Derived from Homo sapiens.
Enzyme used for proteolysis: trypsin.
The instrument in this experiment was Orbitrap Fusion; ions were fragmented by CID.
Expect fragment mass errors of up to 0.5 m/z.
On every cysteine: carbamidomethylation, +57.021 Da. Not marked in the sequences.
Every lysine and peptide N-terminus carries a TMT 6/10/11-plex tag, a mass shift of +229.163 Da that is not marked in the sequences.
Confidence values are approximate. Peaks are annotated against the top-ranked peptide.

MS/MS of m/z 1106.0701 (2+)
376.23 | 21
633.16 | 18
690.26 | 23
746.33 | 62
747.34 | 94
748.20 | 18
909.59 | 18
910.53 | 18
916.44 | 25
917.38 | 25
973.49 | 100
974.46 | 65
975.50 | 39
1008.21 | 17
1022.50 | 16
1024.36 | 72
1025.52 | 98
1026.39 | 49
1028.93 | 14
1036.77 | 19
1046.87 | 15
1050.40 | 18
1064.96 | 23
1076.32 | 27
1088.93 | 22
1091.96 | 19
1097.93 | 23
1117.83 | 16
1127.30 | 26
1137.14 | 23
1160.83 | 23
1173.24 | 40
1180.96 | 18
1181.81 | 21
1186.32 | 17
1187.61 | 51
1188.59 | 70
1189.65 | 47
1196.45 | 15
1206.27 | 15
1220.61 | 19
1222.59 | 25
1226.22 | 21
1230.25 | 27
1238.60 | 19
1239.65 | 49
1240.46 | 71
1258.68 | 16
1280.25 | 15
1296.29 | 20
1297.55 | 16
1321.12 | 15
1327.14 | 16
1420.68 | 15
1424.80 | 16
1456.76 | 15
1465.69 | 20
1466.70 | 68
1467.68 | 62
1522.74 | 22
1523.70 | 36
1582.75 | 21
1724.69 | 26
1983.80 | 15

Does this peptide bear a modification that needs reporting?
The answer is no.

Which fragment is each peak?
y1 376.23
y5 690.26
y7 916.44
y8 973.49
y10 1187.61
y12 1465.69
b4 746.33
b6 1024.36
b8 1238.60
b8-18 1220.61
y8 iso1 974.46

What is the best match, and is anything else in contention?
LCQDYDTIGPEGGSLK (secure, 99%)

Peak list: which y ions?
y1, y5, y7, y8, y10 and y12.

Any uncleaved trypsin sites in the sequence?
No missed sites.

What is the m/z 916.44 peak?
Identity of m/z 916.44: y7 - the last 7 residues (PEGGSLK), charge 1+.